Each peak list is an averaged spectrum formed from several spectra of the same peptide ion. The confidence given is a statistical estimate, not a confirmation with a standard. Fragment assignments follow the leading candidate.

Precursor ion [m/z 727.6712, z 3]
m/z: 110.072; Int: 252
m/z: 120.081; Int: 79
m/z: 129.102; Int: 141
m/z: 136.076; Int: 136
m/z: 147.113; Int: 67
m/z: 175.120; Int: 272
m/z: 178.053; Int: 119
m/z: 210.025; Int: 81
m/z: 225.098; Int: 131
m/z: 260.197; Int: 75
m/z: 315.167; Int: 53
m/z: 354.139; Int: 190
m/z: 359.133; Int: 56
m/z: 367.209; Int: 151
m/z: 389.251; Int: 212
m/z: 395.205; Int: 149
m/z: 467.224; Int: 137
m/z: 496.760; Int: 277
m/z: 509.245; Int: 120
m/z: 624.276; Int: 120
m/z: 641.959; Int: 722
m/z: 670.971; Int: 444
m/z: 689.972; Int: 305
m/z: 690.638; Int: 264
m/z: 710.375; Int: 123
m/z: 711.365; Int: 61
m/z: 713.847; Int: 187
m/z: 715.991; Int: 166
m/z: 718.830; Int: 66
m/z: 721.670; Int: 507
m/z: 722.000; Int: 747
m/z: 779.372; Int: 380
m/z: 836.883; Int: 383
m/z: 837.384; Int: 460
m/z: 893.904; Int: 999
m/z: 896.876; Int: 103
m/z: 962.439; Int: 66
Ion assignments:
175.120	y1
389.251	y3
496.760	y9 2+
713.847	y13 2+
779.372	y14 2+
836.883	y15 2+
893.904	y16 2+
962.439	y17 2+
641.959	y17 3+
670.971	y18 3+
689.972	y19 3+
395.205	b4
509.245	b5
624.276	b6
896.876	b17 2+
367.209	a4
721.670	precursor-H2O 3+
722.000	precursor-NH3 3+
225.098	internal SH
110.072	imm H
120.081	imm F
837.384	y15 2+ M+1
Possible sequences:
  LGSHNDMTFGEGTSSRDTLR (0.90)
Stretches of unproven order: T8-E11, G12-D17, T18-L19

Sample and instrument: The sample comes from Escherichia coli. Spectra were acquired by HCD fragmentation.